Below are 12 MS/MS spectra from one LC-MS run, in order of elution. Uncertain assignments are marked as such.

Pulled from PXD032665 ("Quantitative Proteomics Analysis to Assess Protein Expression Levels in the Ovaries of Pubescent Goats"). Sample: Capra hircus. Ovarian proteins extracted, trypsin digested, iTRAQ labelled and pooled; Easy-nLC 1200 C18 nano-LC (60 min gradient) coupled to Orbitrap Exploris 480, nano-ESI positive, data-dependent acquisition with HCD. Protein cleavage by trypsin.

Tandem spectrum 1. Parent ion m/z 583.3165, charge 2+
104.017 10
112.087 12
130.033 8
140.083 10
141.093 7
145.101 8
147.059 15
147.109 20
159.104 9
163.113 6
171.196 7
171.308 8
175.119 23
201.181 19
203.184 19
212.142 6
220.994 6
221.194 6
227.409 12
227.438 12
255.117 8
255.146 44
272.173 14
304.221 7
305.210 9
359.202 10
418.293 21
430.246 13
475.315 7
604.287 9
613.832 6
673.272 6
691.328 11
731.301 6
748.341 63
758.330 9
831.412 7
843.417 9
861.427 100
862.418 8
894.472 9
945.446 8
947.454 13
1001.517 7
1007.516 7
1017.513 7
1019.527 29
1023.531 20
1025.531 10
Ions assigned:
112.087 → imm. R-17
175.119 → y1
255.146 → y2-17
272.173 → y2
359.202 → y3
418.293 → b1
430.246 → y4
475.315 → b2
604.287 → y5
691.328 → y6
731.301 → y7-17
748.341 → y7
894.472 → b6
Plausible peptides:
1) (itraq8)-LGSC(pam)ASPR	fairly high

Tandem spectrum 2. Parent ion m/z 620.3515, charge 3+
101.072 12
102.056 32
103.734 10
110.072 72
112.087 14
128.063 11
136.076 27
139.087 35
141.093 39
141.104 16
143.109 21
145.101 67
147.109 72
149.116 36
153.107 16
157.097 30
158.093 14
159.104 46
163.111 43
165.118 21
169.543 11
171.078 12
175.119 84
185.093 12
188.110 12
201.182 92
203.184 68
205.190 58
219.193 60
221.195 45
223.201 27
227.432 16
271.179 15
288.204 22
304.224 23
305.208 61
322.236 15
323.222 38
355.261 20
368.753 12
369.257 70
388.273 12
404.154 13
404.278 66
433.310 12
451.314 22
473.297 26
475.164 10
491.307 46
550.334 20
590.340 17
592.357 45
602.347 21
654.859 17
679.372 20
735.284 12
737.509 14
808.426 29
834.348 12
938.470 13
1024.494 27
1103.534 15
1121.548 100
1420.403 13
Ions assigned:
102.056 → imm. E
112.087 → imm. R-17
136.076 → imm. Y
158.093 → y1-17
175.119 → y1
271.179 → y2-17
288.204 → y2
369.257 → b1^2
475.164 → int SEEE
550.334 → y4
590.340 → b5^2
654.859 → b6^2
679.372 → y5
735.284 → int PSEEEY
737.509 → b1
808.426 → y6
1024.494 → y8
1103.534 → y9-18
1121.548 → y9
Plausible peptides:
1) (itraq8)-K(itraq8)PSEEEYVIR picked at isotope +1	high
Source protein: Rac/Cdc42 guanine nucleotide exchange factor 6 (ARHGEF6, A0A452DK22)

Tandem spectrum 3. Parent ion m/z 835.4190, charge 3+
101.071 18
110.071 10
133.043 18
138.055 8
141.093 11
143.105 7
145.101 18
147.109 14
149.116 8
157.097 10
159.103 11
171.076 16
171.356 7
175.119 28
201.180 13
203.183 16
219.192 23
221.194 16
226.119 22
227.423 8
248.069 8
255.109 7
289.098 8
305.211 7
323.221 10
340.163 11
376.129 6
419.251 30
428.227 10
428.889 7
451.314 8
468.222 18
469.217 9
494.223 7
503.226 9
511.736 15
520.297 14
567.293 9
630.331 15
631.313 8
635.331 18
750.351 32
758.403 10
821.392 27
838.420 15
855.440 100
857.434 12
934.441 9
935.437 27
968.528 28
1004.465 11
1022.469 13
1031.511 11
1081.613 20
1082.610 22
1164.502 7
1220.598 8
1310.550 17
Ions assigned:
101.071 → imm. Q
133.043 → imm. C(cam)
175.119 → y1
226.119 → int PQ
248.069 → int SC(cam)
289.098 → int C(cam)Q
305.211 → intact tag
340.163 → int PQN
376.129 → int SC(cam)Q
419.251 → b1
428.227 → y7^2
468.222 → int PQNQ
520.297 → b2
630.331 → y5
635.331 → b3
750.351 → b4
758.403 → y6
821.392 → b5
838.420 → y7-17
855.440 → y7
935.437 → b6
968.528 → y8
1004.465 → b7-18
1022.469 → b7
1081.613 → y9
1082.610 → y9 13C
1164.502 → b8-18
1310.550 → b9
Plausible peptides:
1) (itraq8)-NTN(deam)DANSC(cam)QIIIPQNQVNR	fairly high

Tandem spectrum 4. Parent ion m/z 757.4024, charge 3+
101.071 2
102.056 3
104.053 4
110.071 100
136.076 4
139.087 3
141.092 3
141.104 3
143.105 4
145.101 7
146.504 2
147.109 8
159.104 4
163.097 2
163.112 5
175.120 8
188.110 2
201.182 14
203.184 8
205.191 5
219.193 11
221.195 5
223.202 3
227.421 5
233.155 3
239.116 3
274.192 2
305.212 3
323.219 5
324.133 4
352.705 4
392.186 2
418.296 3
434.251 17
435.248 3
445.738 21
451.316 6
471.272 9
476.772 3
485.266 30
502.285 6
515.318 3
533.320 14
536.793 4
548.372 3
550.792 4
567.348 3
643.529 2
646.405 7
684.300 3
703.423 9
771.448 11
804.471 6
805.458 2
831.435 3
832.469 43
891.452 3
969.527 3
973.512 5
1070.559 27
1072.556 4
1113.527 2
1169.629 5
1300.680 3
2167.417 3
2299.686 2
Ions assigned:
101.071 → imm. Q
102.056 → imm. E
104.053 → imm. M
110.071 → imm. H
175.120 → y1
274.192 → y2
305.212 → intact tag
434.251 → b1
485.266 → b6^2
515.318 → b2-18
533.320 → b2
550.792 → b7^2
646.405 → b3
684.300 → int PSDQQQ
703.423 → b4
771.448 → y6
832.469 → b5
969.527 → b6
973.512 → y8
1070.559 → y9
1169.629 → y10
1300.680 → y11
Plausible peptides:
1) (itraq8)-EVLGEHMVPSDQQQIVR picked at isotope +1	high
Source protein: Probable RNA-binding protein EIF1AD (EIF1AD, A0A8C2R0G5)

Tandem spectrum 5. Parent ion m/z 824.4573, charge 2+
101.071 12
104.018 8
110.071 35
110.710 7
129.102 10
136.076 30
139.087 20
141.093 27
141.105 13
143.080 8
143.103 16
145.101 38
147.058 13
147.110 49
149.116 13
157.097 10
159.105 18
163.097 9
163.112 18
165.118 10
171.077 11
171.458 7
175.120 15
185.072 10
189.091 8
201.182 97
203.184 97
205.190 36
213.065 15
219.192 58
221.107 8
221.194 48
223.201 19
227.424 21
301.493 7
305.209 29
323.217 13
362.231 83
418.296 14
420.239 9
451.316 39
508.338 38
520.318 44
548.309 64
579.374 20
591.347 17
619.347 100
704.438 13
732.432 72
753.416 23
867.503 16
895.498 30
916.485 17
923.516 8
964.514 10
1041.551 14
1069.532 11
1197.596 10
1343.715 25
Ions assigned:
136.076 → imm. Y
305.209 → intact tag
362.231 → b1
451.316 → y1
508.338 → y2
520.318 → a2
548.309 → b2
579.374 → y3
591.347 → a3
619.347 → b3
704.438 → a4
732.432 → b4
753.416 → y4
867.503 → a5
895.498 → b5
916.485 → y5
1069.532 → b6
1197.596 → b8
Plausible peptides:
1) (itraq8)-GWALYC(pam)AGK(itraq8)	fairly high
Source protein: Sepiapterin reductase (SPR, A0A452FWA7)

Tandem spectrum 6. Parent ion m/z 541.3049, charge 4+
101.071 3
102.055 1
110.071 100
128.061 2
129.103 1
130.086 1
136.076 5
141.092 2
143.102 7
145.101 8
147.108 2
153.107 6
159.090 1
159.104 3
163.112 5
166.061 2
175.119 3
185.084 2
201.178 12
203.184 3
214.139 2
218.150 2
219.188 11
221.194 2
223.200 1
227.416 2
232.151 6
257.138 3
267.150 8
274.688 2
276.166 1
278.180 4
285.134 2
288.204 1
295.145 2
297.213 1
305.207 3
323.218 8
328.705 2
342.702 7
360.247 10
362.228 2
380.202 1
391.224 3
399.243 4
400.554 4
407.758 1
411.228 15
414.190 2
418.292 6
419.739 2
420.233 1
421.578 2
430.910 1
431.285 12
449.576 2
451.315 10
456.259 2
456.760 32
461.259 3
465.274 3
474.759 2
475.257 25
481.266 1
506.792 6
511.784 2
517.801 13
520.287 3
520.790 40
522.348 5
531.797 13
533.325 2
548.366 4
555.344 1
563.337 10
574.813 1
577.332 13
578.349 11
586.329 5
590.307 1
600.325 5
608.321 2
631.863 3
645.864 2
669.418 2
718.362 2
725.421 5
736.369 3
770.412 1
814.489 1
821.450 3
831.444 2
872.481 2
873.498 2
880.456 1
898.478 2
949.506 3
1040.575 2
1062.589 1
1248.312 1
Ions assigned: nothing assigned
Plausible peptides: none found

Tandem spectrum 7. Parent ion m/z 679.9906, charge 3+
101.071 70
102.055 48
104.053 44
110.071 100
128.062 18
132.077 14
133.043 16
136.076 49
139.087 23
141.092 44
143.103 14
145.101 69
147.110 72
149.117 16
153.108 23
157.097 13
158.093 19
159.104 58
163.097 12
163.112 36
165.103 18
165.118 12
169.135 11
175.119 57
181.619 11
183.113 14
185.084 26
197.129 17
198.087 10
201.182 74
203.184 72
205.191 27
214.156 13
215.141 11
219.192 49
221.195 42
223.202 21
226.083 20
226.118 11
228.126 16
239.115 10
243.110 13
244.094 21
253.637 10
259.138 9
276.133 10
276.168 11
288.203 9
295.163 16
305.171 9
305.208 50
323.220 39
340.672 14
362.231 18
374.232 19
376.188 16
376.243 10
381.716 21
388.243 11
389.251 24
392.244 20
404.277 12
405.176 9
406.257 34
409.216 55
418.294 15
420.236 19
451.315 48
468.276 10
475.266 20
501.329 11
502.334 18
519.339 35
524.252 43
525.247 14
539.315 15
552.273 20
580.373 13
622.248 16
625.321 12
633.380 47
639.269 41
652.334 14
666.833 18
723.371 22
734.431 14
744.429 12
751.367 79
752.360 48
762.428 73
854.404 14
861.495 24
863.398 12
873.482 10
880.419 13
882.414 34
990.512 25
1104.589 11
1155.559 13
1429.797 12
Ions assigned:
101.071 → imm. Q
104.053 → imm. M
133.043 → imm. C(cam)
158.093 → y1-17
175.119 → y1
392.244 → b1
409.216 → y3
524.252 → y4
552.273 → b2
622.248 → y5-17
639.269 → y5
652.334 → a3
751.367 → b4
752.360 → y6
863.398 → y7-17
880.419 → y7
882.414 → b5
1155.559 → y9
Plausible peptides:
1) (itraq8)-SC(cam)QAMFQQIN(deam)DSFR picked at isotope +1	fairly high
Source protein: Enhancer of mRNA-decapping protein 4 (EDC4, A0A452EYW2)

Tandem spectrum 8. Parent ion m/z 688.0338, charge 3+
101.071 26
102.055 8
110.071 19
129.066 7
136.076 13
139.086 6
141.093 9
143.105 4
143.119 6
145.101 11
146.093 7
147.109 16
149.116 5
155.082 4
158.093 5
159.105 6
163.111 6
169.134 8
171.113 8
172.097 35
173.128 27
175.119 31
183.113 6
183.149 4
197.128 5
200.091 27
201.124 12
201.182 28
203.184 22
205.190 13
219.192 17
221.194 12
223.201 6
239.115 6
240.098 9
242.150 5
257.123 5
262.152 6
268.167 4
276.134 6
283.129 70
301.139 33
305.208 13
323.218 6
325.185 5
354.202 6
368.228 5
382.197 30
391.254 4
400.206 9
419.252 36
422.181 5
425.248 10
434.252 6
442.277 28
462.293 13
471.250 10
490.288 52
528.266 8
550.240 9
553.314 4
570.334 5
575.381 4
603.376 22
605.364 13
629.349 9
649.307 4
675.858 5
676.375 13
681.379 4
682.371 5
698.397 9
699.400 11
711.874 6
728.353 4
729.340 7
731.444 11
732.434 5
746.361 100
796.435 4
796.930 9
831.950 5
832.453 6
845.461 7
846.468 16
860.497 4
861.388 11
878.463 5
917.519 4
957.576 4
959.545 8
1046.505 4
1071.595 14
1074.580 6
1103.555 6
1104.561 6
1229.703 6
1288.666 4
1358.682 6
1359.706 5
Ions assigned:
101.071 → imm. Q
102.055 → imm. E
158.093 → y1-17
175.119 → y1
268.167 → int PGL
391.254 → a1
419.252 → b1
425.248 → y4-17
442.277 → y4
462.293 → a2
490.288 → b2
553.314 → y5-17
570.334 → y5
575.381 → a3
603.376 → b3
681.379 → y6-17
698.397 → y6
699.400 → y6 13C
731.444 → b4
845.461 → y7
846.468 → y7 13C
1103.555 → b7
1104.561 → b7 13C
Plausible peptides:
1) (itraq8)-NAIQQEDLFQQPGLR picked at isotope +1	medium
2) (itraq8)-NAIQQ(deam)EDLFQQPGLR	very low
The 1 Da shift has two readings: isotope or deamidation.

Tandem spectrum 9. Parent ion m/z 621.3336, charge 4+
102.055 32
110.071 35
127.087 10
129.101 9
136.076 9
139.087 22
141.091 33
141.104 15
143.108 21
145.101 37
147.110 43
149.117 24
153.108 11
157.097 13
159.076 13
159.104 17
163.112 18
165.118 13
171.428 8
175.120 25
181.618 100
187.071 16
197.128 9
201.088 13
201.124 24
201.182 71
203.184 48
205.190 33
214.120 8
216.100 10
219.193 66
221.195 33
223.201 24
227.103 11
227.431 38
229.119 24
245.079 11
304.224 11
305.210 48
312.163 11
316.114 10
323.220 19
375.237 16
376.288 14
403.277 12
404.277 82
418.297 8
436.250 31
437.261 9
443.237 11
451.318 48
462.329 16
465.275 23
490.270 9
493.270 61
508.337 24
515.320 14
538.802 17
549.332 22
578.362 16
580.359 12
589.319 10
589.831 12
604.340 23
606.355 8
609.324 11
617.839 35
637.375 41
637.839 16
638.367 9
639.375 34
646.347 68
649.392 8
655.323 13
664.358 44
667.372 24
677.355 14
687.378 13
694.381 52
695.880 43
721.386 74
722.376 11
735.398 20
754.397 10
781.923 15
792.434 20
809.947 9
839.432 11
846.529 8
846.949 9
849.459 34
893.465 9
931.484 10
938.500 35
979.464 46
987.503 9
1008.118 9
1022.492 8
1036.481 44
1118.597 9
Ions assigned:
102.055 → imm. E
305.210 → intact tag
436.250 → b1
451.318 → y1
538.802 → y6^2
549.332 → b2
589.319 → y7^2
637.375 → y2
637.839 → y8-17^2
646.347 → y8^2
664.358 → b3
695.880 → y9^2
735.398 → b4
849.459 → y4
979.464 → b6
Plausible peptides:
1) (itraq8)-MLDAEDIVNTARPDE(cam)K(itraq8)	low
2) (itraq8)-MLDAEDIVNTARPD(cam)EK(itraq8)	very low
The site of the modification is ambiguous.

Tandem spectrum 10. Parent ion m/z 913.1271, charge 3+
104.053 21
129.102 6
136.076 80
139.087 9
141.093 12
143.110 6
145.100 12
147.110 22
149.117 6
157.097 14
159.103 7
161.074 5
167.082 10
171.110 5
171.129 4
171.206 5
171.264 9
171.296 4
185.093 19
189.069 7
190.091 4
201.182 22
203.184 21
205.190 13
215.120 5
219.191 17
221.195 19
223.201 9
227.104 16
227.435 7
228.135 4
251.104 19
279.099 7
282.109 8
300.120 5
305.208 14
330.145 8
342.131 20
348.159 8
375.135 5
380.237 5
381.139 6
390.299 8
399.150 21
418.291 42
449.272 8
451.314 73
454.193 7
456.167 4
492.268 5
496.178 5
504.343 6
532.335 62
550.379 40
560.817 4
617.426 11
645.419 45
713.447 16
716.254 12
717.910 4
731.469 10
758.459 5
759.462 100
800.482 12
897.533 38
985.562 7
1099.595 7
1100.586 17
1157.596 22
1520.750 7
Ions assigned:
104.053 → imm. M
136.076 → imm. Y
157.097 → int PS-28
161.074 → int GM-28
167.082 → int PS-18
185.093 → int PS
189.069 → int GM
227.104 → int PE
228.135 → int NI
251.104 → int YS
282.109 → int SDP-18
300.120 → int SDP
342.131 → int PED
390.299 → a1
399.150 → int PEDG
418.291 → b1
449.272 → y5^2
451.314 → y1
456.167 → int NPED
504.343 → a2
532.335 → b2
550.379 → y2
617.426 → a3
645.419 → b3
713.447 → y3
731.469 → a4
759.462 → b4
800.482 → y4
897.533 → y5
985.562 → b6
1099.595 → y7
1100.586 → b7
1157.596 → b8
Plausible peptides:
1) (itraq8)-LNINPEDGMADYSDPSYVK(itraq8) picked at isotope +1	high

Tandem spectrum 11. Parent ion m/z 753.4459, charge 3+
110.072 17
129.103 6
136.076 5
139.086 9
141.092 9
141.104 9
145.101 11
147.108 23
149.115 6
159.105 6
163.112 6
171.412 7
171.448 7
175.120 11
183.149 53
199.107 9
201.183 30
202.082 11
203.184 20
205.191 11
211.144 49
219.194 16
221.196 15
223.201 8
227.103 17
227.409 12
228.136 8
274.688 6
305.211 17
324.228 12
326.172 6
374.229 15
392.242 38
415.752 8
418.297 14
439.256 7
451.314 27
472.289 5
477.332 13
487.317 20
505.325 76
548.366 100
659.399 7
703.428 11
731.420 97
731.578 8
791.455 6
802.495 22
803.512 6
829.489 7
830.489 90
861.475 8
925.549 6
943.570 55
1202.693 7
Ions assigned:
183.149 → int LP-28
199.107 → int PE-28
202.082 → int NS
211.144 → int LP
227.103 → int PE
274.688 → y2^2
305.211 → intact tag
324.228 → int LPI
326.172 → int PEV
392.242 → b1
439.256 → int LPEV
451.314 → y1
477.332 → a2
487.317 → b2-18
505.325 → b2
548.366 → y2
659.399 → y3-18
703.428 → a4
731.420 → b4
791.455 → y4
802.495 → a5
830.489 → b5
925.549 → b6-18
943.570 → b6
Plausible peptides:
1) (itraq8)-SLPEVLPILNSNEPK(itraq8)	high
Termini: one end was not made by the enzyme

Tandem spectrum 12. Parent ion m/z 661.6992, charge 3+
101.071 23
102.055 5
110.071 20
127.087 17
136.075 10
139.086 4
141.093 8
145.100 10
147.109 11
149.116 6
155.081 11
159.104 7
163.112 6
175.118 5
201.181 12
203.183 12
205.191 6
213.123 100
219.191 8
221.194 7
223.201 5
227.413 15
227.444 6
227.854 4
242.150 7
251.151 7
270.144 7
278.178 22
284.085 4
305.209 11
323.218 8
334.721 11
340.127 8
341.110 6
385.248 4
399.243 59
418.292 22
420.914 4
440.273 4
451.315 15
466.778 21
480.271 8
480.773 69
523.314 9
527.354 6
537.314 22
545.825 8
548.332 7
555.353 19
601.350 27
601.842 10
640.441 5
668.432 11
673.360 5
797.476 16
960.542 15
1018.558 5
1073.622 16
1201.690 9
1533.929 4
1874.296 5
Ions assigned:
101.071 → imm. Q
102.055 → imm. E
110.071 → imm. H
127.087 → int GP-28
136.075 → imm. Y
155.081 → int GP
213.123 → y2
242.150 → int LQ
270.144 → y3
278.178 → b2^2
305.209 → intact tag
334.721 → b3^2
399.243 → b4^2
418.292 → b1
480.773 → b5^2
527.354 → a2
537.314 → b6^2
555.353 → b2
601.350 → b7^2
640.441 → a3
668.432 → b3
797.476 → b4
960.542 → b5
1073.622 → b6
1201.690 → b7
Plausible peptides:
1) (itraq8)-LHLEYLQLVQN(deam)GGPP	fairly high